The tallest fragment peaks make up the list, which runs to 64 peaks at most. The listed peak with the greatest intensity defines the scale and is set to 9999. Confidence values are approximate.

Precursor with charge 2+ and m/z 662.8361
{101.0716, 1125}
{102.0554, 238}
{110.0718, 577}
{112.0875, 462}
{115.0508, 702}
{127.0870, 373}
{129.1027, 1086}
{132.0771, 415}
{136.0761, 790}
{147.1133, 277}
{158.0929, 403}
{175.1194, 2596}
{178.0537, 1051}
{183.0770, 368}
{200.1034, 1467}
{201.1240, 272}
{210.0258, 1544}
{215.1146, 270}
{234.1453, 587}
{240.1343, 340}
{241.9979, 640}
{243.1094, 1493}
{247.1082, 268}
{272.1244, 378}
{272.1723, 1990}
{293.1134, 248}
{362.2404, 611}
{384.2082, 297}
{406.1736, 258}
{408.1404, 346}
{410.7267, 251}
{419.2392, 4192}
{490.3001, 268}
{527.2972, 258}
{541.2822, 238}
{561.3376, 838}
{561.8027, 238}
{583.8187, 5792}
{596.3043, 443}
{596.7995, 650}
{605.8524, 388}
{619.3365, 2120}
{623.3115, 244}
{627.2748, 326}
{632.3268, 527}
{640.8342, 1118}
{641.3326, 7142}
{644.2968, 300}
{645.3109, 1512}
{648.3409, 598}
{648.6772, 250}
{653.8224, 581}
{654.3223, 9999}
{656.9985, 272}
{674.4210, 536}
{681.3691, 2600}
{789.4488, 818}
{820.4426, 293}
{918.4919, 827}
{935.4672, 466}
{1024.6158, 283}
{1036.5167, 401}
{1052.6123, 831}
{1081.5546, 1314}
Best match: [Carbamyl]-DLTDRPGPPSAR 0.80
Observed mass: 1323.658 Da
Ion assignments: imm(R-NH3) 112.0875, y1-NH3 158.0929, y1 175.1194, b2 272.1244, y8-NH3++ 410.7267, y8++ 419.2392, y5 527.2972, y11++ 583.8187, b5-NH3 627.2748, b5 644.2968, prec-NH3++ 654.3223, y7 681.3691, y8-NH3 820.4426, y9-NH3 935.4672, y10-NH3 1036.5167

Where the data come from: Species of origin: Candidatus Nitrospira inopinata. The proteins underwent trypsin digestion. Acquisition details: instrument Q Exactive HF, fragmentation HCD.